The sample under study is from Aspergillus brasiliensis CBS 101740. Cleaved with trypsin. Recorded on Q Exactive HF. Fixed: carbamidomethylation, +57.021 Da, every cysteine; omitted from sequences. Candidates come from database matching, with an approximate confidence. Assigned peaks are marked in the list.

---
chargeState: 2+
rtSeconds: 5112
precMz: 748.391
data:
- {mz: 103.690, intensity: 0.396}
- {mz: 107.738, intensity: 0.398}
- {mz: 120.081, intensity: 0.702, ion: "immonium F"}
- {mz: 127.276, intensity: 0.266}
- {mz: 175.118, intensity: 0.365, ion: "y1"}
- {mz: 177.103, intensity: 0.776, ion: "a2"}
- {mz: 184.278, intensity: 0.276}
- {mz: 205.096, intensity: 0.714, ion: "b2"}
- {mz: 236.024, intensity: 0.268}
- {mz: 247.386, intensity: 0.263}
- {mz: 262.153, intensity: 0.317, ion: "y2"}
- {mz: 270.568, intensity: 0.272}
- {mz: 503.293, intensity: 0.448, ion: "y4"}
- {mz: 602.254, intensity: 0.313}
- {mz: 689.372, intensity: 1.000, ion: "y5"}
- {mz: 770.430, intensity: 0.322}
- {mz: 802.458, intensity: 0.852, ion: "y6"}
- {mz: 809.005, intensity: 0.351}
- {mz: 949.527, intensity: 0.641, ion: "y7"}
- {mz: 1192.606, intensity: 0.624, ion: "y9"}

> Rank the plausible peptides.
#1 GFVDQFIWQISR: 99%

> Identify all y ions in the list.
y1, y2, y4, y5, y6, y7 and y9.